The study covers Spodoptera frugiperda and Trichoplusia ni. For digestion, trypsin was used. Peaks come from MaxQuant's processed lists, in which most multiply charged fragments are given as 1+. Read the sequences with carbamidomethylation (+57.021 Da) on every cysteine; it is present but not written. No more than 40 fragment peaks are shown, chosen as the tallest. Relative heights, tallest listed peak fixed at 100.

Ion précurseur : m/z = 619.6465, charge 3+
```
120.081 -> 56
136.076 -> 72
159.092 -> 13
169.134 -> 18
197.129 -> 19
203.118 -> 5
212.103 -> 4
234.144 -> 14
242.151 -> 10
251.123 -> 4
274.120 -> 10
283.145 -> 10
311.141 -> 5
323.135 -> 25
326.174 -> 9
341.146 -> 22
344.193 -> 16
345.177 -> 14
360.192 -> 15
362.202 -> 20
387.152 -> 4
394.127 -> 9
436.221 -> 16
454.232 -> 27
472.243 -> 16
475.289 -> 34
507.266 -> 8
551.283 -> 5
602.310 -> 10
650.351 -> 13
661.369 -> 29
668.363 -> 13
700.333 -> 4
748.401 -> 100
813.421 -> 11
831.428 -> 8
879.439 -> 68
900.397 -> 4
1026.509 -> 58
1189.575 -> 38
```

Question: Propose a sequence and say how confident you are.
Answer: EGATLPVYFMSWLQSK
How sure: 99%

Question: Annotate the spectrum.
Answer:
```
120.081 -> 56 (Imm-F)
136.076 -> 72 (Imm-Y)
159.092 -> 13 (Imm-W)
169.134 -> 18 (int. PV-CO)
197.129 -> 19 (int. PV)
203.118 -> 5 (none)
212.103 -> 4 (none)
234.144 -> 14 (y2)
242.151 -> 10 (int. LQ)
251.123 -> 4 (none)
274.120 -> 10 (int. SW)
283.145 -> 10 (int. YF-CO)
311.141 -> 5 (int. YF)
323.135 -> 25 (none)
326.174 -> 9 (none)
341.146 -> 22 (b4-H2O)
344.193 -> 16 (y3-H2O)
345.177 -> 14 (y3-NH3)
360.192 -> 15 (int. PVY)
362.202 -> 20 (y3)
387.152 -> 4 (none)
394.127 -> 9 (none)
436.221 -> 16 (none)
454.232 -> 27 (b5-H2O)
472.243 -> 16 (b5)
475.289 -> 34 (y4)
507.266 -> 8 (none)
551.283 -> 5 (b6-H2O)
602.310 -> 10 (none)
650.351 -> 13 (b7-H2O)
661.369 -> 29 (y5)
668.363 -> 13 (b7)
700.333 -> 4 (none)
748.401 -> 100 (y6)
813.421 -> 11 (b8-H2O)
831.428 -> 8 (b8)
879.439 -> 68 (y7)
900.397 -> 4 (none)
1026.509 -> 58 (y8)
1189.575 -> 38 (y9)
```

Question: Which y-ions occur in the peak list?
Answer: y2, y3, y4, y5, y6, y7, y8 and y9.